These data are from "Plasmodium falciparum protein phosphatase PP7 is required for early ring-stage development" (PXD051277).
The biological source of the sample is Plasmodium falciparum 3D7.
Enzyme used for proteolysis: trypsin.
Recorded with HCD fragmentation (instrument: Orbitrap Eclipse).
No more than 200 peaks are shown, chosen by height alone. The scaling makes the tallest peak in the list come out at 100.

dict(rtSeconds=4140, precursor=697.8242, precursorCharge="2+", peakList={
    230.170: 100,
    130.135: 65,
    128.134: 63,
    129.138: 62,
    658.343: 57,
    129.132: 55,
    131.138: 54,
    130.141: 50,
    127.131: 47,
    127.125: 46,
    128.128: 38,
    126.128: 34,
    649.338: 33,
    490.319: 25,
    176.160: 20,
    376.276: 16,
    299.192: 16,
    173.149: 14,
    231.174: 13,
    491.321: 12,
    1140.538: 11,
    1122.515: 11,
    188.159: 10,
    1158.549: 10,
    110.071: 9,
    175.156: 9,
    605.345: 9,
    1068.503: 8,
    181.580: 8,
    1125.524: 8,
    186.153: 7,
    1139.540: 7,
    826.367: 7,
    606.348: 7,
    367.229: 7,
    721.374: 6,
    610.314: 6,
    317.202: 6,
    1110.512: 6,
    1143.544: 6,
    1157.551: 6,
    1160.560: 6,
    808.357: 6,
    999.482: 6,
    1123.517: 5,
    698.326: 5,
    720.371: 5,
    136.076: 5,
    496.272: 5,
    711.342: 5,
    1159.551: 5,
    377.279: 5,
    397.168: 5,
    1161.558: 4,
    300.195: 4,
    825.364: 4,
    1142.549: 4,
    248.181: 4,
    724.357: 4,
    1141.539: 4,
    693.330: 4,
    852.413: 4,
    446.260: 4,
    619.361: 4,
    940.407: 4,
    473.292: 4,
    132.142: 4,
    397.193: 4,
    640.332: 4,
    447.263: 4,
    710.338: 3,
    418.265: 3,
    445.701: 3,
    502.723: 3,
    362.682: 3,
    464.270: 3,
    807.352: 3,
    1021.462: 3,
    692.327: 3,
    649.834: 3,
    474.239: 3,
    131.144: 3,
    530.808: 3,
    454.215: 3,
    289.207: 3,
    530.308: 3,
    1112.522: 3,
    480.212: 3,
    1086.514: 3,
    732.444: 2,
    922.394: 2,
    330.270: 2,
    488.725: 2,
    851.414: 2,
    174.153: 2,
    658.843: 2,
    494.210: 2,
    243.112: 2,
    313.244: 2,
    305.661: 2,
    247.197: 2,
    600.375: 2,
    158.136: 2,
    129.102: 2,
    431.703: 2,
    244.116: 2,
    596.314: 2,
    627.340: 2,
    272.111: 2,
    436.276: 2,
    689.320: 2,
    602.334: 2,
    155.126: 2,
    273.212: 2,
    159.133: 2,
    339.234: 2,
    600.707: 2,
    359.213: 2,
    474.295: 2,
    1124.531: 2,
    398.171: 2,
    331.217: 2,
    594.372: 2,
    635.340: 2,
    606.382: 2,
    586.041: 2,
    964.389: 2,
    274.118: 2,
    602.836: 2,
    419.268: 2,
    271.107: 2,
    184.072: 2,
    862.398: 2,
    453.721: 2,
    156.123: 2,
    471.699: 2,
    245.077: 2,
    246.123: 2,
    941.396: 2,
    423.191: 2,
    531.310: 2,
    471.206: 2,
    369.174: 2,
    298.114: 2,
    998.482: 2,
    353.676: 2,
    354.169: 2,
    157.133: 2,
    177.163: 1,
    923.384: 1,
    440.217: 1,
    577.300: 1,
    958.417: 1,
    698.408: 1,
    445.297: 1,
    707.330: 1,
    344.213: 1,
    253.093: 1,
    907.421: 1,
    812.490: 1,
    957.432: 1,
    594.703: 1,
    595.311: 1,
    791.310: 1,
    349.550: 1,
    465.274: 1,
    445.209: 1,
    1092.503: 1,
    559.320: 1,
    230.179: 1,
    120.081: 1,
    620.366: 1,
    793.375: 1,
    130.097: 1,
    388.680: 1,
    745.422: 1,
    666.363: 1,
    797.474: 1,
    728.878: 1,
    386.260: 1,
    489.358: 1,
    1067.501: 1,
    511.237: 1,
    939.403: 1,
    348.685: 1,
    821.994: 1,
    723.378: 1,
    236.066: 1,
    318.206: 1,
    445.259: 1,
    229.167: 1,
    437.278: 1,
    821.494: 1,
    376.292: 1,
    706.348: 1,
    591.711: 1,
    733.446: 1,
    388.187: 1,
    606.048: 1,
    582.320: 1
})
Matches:
1. [TMT6plex]-S[Phospho]FMDDNK[TMT6plex]: 90%
Chemical formula: C51[13C]8H94N11[15N]2O21PS
Bonds covered: 6 of 6
Protein match: RAVE complex protein Rav1 C-terminal domain-containing protein (PF3D7_0804500, A0A143ZZV5)
Residues: 5388-5394
Measured neutral mass: 1393.634 Da
Order not shown by the fragments: none
Fragment matches:
230.17 cleaved tag
130.14 reporter ion
128.13 reporter ion
129.14 reporter ion
129.13 reporter ion
131.14 reporter ion
130.14 reporter ion
127.13 reporter ion
127.13 reporter ion
128.13 reporter ion
126.13 reporter ion
490.32 y2
376.28 y1
231.17 cleaved tag isotope
491.32 y2 isotope
605.35 y3
606.35 y3 isotope
720.37 y4
377.28 y1 isotope
397.17 b1
446.26 b2-H3PO4
473.29 y2-NH3
132.14 reporter ion isotope
807.35 b5-H3PO4
692.33 b4-H3PO4
131.14 reporter ion
851.41 y5
474.30 y2-NH3 isotope
398.17 b1 isotope
369.17 a1
998.48 y6
577.30 b3-H3PO4
120.08 immonium F